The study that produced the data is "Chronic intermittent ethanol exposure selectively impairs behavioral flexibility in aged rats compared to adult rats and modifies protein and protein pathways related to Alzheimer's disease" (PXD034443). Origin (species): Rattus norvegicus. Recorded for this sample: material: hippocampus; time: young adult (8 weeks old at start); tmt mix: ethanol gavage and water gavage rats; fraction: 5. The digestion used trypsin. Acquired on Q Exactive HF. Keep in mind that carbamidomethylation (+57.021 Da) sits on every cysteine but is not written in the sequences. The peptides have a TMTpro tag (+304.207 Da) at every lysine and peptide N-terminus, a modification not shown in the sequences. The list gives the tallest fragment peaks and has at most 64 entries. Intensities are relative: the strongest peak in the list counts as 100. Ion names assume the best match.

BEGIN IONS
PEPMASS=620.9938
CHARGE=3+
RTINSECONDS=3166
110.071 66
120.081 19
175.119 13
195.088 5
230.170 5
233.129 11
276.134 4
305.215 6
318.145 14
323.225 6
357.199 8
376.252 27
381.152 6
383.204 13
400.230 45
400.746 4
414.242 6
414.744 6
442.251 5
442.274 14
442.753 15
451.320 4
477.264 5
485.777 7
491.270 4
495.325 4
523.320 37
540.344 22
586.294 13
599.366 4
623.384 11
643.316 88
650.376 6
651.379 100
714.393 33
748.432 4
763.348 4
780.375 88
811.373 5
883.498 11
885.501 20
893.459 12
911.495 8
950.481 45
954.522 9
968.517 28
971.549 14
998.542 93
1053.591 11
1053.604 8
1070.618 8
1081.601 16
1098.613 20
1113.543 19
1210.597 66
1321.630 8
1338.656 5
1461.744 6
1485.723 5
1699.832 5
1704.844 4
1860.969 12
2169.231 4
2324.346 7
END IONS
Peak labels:
- 110.071: immonium H
- 120.081: immonium F
- 175.119: y1
- 195.088: int(HG)
- 276.134: int(FQ)
- 305.215: intact tag
- 318.145: int(PYG)
- 376.252: b1
- 381.152: int(HGGE)
- 383.204: y4-NH3
- 400.230: y4
- 495.325: a2
- 523.320: b2
- 586.294: y6
- 623.384: a3
- 643.316: y7
- 651.379: b3
- 748.432: b4
- 763.348: y8-NH3
- 780.375: y8
- 883.498: a5
- 893.459: y9
- 911.495: b5
- 950.481: y10
- 968.517: b6
- 1053.604: a7
- 1081.601: b7
- 1113.543: y11
- 1210.597: y12
- 1321.630: y13-NH3
- 1338.656: y13
- 1461.744: b11
- 1485.723: y14
- 1860.969: p
First choice: AFQPYGLHGGEPGAR (99%)
Modified residues: only the fixed ones
Formula: C78[13C]7H126N22[15N]2O23
Error: -0.4 ppm
Matched intensity: 69%
Bond coverage: 11 of 14
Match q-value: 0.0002
Protein: 5-oxoprolinase (Oplah, P97608)
Organism: Rattus norvegicus